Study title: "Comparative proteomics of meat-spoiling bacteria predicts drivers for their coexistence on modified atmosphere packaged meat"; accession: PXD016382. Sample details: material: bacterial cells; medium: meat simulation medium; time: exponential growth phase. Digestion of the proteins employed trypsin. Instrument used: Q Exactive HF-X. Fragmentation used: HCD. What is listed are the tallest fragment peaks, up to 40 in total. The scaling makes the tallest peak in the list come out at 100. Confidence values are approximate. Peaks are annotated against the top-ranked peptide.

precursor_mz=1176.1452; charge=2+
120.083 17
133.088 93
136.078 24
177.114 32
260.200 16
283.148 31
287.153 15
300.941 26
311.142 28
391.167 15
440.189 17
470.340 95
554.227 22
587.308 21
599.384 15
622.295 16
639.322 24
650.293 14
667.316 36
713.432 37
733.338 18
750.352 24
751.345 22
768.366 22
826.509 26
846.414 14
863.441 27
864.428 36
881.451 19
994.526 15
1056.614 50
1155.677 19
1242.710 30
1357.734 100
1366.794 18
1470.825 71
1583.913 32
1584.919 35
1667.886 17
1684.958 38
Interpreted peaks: 260.200 is y2 +LK, 470.340 is y4 +PI, 599.384 is y5 +E, 713.432 is y6 +N, 826.509 is y7 +I, 1056.614 is y9 +TE, 1155.677 is y10 +V, 1242.710 is y11 +S, 1357.734 is y12 +D, 1470.825 is y13 +I, 1583.913 is y14 +L, 1684.958 is y15 +T, 311.142 is b2 +YF, 440.189 is b3 +E, 554.227 is b4 +N, 667.316 is b5 +L, 768.366 is b6 +T, 881.451 is b7 +L, 994.526 is b8 +I, 650.293 is b5-NH3, 750.352 is b6-H2O, 751.345 is b6-NH3, 863.441 is b7-H2O, 864.428 is b7-NH3, 283.148 is a2, 639.322 is a5, 391.167 is int FEN, 120.083 is imm(F), 136.078 is imm(Y), 1584.919 is y14+i
Best hit: YFENLTLIDSVTEINEPILK
Est. probability: 90%
Modified residues: none; Monoisotopic mass: 2350.2308 Da; Matched intensity: 78%; Bond coverage: 15 of 19; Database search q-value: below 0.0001; Protein: Cof-type HAD-IIB family hydrolase (KII88_03055, A0AB35FYK7); Organism: Leuconostoc gelidum; Observed mass: 2350.276 Da; Order not shown by the fragments: Y1-F2, T12-E13, P17-I18, L19-K20